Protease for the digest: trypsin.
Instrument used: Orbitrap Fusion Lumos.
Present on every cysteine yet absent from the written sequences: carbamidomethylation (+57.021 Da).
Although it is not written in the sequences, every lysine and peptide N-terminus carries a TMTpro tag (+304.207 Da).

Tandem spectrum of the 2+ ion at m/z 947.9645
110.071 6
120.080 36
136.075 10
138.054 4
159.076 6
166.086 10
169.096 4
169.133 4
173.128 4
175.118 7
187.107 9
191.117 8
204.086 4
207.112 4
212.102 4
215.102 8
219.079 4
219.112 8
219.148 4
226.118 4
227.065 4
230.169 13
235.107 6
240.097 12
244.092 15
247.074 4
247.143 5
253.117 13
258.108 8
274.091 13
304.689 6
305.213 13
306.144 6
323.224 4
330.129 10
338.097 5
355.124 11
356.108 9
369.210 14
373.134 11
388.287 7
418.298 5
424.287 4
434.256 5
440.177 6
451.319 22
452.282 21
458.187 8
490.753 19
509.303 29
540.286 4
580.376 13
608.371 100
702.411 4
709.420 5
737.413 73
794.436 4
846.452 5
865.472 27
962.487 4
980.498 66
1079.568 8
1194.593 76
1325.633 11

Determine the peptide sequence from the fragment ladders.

The 2+ precursor ion, m/z 947.9645, has neutral mass 1893.914 Da.

b series, read from the N-terminus, starting from a proton (1.007):
b1 452.282: +451.275 = F with the terminal +304.21
b2 509.303: +57.021 = G
b3 608.371: +99.068 = V
b4 737.413: +129.042 = E
b5 865.472: +128.059 = Q
b6 980.498: +115.026 = D
b7 1079.568: +99.070 = V
b8 1194.593: +115.025 = D
b9 1325.633: +131.040 = M
Step from the final b ion to the whole peptide (MH+ - H2O): 551.28 = a gap that this step does not resolve

Partial sequence: FGVEQDVDM{551.28}.

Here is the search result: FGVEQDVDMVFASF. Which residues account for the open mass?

Gap 551.28 -> VFASF (551.274)
Whole peptide: calculated 1893.914 Da, measured 1893.914.

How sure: 99%
Identified fragments:
608.371,b3
1194.593,b8
737.413,b4
980.498,b6
120.080,F immonium
509.303,b2
865.472,b5
452.282,b1
244.092,internal QD
253.117,y2
580.376,a3
305.213,whole tag
240.097,internal EQ-H2O
355.124,internal EQD-H2O
1325.633,b9
373.134,internal EQD
166.086,y1
330.129,internal DVD
187.107,internal DV-CO
219.112,internal FA
458.187,internal QDVD
215.102,internal DV
191.117,internal FA-CO
258.108,internal EQ
1079.568,b7
306.144,y3-H2O
235.107,y2-H2O
159.076,internal AS
247.143,internal VF
709.420,a4
219.148,internal VF-CO
962.487,b6-H2O
424.287,a1
247.074,internal DM
219.079,internal DM-CO